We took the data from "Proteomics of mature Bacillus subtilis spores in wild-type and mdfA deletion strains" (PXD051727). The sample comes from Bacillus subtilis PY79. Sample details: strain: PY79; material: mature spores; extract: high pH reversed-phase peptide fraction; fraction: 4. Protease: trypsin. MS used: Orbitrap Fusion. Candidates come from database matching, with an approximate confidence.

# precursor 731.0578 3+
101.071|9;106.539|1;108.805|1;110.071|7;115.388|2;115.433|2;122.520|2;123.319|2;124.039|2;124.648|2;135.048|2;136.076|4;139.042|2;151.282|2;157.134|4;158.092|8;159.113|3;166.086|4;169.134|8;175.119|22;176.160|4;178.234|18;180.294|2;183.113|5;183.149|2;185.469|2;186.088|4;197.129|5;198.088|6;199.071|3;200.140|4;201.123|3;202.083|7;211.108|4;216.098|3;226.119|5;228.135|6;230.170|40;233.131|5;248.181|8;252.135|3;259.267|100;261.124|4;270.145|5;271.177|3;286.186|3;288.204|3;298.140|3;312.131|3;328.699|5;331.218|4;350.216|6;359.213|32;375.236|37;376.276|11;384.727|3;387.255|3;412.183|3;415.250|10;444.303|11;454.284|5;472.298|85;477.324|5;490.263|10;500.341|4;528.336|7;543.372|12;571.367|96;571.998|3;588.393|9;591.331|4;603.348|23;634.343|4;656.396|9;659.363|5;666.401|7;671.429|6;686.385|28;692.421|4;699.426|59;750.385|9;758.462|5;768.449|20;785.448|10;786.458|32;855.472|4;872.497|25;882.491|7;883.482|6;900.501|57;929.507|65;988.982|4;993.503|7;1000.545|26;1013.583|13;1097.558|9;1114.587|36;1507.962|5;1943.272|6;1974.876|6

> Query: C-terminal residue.
Arginine, written R.

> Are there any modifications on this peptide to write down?
Yes, this peptide has a TMT 6/10/11-plex tag on the N-terminus and oxidation on M13.

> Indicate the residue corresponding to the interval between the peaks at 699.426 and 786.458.
Observed 87.032, residue mass 87.032, matched to serine (S).

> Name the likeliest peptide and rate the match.
(tmt)-ELVQSNLNAGSVM(ox)LDSLR (confidence 99%)

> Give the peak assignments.
101.071 = immonium Q | 158.092 = y1-NH3 | 175.119 = y1 | 183.113 = int SL-H2O | 186.088 = int NA | 198.088 = int QS-H2O | 200.140 = int VQ-CO | 201.123 = int SL | 202.083 = int SN | 216.098 = int QS | 228.135 = int VQ | 230.170 = whole tag | 271.177 = y2-NH3 | 288.204 = y2 | 331.218 = a1 | 359.213 = b1 | 375.236 = y3 | 444.303 = a2 | 454.284 = b2-H2O | 472.298 = b2 | 490.263 = y4 | 543.372 = a3 | 571.367 = b3 | 603.348 = y5 | 671.429 = a4 | 686.385 = y6-CH4SO | 699.426 = b4 | 750.385 = y6 | 758.462 = a5 | 768.449 = b5-H2O | 786.458 = b5 | 882.491 = b6-H2O | 883.482 = b6-NH3 | 900.501 = b6 | 929.507 = y9-CH4SO | 993.503 = y9 | 1000.545 = y10-CH4SO | 1013.583 = b7 | 1114.587 = y11-CH4SO

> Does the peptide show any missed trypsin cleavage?
No missed cleavages.

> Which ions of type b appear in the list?
b1, b2, b3, b4, b5, b6 and b7.

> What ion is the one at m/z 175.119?
m/z: 175.119 | Ion: y1 | Description: the last residue (R), charge 1+